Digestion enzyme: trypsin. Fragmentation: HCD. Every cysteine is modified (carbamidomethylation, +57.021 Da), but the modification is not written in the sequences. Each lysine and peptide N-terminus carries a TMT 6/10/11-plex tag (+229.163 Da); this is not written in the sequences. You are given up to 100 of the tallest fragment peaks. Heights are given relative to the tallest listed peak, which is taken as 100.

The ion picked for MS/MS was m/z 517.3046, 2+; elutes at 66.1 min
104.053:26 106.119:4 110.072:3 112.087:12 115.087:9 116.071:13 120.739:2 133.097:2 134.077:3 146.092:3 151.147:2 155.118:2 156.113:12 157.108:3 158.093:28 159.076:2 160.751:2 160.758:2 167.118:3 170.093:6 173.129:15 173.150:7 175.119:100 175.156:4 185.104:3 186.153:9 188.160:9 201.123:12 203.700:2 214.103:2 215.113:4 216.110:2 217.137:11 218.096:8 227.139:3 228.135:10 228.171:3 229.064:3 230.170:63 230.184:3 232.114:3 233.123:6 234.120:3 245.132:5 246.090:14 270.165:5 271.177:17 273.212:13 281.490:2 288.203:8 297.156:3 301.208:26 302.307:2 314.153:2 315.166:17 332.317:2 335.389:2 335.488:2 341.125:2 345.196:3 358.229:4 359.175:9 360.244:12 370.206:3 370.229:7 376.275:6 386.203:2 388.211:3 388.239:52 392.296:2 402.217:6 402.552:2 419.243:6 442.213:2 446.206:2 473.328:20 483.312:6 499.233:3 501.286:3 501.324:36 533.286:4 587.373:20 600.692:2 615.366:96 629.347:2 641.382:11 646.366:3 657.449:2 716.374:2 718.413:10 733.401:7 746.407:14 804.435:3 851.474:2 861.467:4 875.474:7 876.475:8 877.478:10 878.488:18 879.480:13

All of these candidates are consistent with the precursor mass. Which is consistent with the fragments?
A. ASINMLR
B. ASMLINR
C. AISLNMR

A
The b and y ion matches total 11 for A, 5 for B and 5 for C.

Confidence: secure, 99%
Fragment annotation: y1 (175.119) | b4 (615.366) | cleaved tag (230.170) | b2 (388.239) | b3 (501.324) | y1-NH3 (158.093) | imm. M (104.053) | b1 (301.208) | a4 (587.373) | a3 (473.328) | int SIN (315.166) | y2-NH3 (271.177) | int SI-CO (173.129) | b5 (746.407) | int NM (246.090) | a1 (273.212) | imm. R-NH3 (112.087) | int SI (201.123) | a2 (360.244) | int ML-CO (217.137) | int IN (228.135) | a5 (718.413) | int INM (359.175) | int NM-CO (218.096) | y2 (288.203) | y6 (733.401) | b2-H2O (370.229) | y3 (419.243) | y3-NH3 (402.217) | b3-H2O (483.312) | int ML (245.132) | y4 (533.286) | int SIN-H2O (297.156) | y5 (646.366) | y1-H2O (157.108) | y6-NH3 (716.374) | y5-NH3 (629.347) | int SINM (446.206)